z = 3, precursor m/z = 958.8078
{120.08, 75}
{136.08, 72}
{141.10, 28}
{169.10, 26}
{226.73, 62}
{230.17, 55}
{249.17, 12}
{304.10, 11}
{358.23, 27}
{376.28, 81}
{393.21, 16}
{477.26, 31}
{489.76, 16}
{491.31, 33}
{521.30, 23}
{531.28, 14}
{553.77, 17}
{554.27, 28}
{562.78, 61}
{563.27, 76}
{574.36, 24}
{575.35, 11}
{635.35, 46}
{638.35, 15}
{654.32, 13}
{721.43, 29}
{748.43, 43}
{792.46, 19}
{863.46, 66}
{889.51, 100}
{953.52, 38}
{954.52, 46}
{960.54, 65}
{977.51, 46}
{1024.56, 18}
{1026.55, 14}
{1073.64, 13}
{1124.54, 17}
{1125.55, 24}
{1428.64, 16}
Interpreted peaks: 376.28 -> y(1) +K[+229.1629], 491.31 -> y(2) +D, 638.35 -> y(3) +M[+15.9949], 393.21 -> y(4)(2+) +F, 953.52 -> y(6) +PA, 477.26 -> y(6)(2+), 1024.56 -> y(7) +A, 358.23 -> b(1) +[+229.1629]-Q, 521.30 -> b(2) +Y, 635.35 -> b(3) +N, 748.43 -> b(4) +L, 863.46 -> b(5) +D, 977.51 -> b(6) +N, 1124.54 -> b(7) +M[+15.9949], 574.36 -> y(3)-64, 721.43 -> y(4)-64, 792.46 -> y(5)-64, 889.51 -> y(6)-64, 960.54 -> y(7)-64, 1073.64 -> y(8)-64, 141.10 -> int(AP-28), 169.10 -> int(AP), 304.10 -> int(MDG), 120.08 -> F immonium, 136.08 -> Y immonium, 230.17 -> intact tag, 575.35 -> y(3)-64 M+1
Potential peptides:
#1 [+229.1629]-QYNLDNM[+15.9949]MDGFYIAPAFM[+15.9949]DK[+229.1629]: 98%
Formula: C123[13C]8H194N26[15N]2O38S3
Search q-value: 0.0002

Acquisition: The sample derives from Arabidopsis thaliana. Conditions of this sample: material: whole seedlings. The proteins were cleaved with trypsin. Tandem mass spectra were obtained on Q Exactive by means of HCD fragmentation.